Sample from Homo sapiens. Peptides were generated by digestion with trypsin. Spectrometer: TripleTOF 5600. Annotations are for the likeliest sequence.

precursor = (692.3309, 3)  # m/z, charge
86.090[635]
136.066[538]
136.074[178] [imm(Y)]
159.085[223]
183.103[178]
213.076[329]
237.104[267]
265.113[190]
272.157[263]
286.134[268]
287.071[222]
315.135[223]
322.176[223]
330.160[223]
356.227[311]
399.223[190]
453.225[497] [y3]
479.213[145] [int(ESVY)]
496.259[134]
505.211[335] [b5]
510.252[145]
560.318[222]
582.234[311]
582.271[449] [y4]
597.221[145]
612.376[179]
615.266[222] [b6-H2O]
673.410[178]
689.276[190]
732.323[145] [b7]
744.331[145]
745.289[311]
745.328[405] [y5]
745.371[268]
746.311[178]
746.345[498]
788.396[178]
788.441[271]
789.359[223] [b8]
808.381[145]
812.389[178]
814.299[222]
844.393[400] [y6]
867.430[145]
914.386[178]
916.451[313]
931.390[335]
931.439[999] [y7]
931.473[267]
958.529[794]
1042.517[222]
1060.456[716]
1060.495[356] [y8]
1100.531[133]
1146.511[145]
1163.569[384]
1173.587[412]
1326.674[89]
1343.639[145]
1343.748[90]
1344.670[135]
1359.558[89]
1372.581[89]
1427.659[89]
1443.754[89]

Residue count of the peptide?
Peptide length = 18 residues.

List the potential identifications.
GSC(cam)VTQVGLLESVYEMFR
Probability correct: 0.99

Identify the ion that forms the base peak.
The signal at m/z 931.439 corresponds to y7, namely the last 7 residues (SVYEMFR), charge 1+.

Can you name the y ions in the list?
y3, y4, y5, y6, y7 and y8.